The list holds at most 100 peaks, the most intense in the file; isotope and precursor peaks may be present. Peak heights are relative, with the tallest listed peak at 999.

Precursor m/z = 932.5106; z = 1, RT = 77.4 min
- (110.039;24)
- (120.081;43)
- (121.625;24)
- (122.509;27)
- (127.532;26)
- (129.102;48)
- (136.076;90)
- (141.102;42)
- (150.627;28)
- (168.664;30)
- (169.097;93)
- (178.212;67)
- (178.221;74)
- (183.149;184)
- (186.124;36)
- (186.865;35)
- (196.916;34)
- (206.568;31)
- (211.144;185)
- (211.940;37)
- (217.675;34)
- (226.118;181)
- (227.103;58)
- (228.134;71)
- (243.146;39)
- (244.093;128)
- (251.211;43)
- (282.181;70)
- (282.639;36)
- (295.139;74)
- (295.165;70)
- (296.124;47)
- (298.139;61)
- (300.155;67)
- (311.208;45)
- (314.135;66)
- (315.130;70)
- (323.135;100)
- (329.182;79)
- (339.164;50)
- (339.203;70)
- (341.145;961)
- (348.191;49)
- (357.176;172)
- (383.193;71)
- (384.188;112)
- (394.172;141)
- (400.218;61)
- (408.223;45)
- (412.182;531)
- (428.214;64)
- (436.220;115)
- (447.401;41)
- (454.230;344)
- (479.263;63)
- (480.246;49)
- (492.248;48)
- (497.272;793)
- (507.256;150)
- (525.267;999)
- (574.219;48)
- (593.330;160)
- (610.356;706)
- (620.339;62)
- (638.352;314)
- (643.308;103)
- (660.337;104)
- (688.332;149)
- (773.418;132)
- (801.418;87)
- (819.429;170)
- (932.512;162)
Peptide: LPAGDALYL
Conf.: confident, 99%
Could also be: none in contention
Modified residues: none
Molecular formula: C44H69N9O13
Calculated monoisotopic mass: 931.5015 Da
Precursor mass error: +2.0 ppm
Intensity explained: 72%
Backbone bonds with an ion: 8 of 8
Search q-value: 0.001
Protein: Rho guanine nucleotide exchange factor 2 (ARHGEF2, Q92974)
Organism: Homo sapiens
Measured neutral mass: 931.503 Da
Peak identities: 136.076 is Y immonium, 183.149 is a2, 211.144 is b2, 226.118 is internal-PAG, 244.093 is internal-AGD, 282.181 is b3, 295.165 is y2, 300.155 is internal-DAL, 311.208 is a4, 315.130 is internal-AGDA, 339.203 is b4, 341.145 is internal-PAGD, 348.191 is internal-ALY, 357.176 is internal-GDAL, 412.182 is internal-PAGDA, 436.220 is b5-H2O, 454.230 is b5, 497.272 is a6, 507.256 is b6-H2O, 525.267 is b6, 610.356 is a7, 620.339 is b7-H2O, 638.352 is b7, 773.418 is a8, 801.418 is b8, 819.429 is y8, 932.512 is prec

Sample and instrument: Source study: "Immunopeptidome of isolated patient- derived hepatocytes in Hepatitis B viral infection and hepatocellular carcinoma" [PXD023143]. The sample analysed here came from Homo sapiens. Sample details: extract: HLA-I bound peptides (immunoprecipitation). The peptides were analyzed without enzymatic digestion. Fragmentation was carried out by HCD, with Orbitrap Fusion Lumos as the instrument.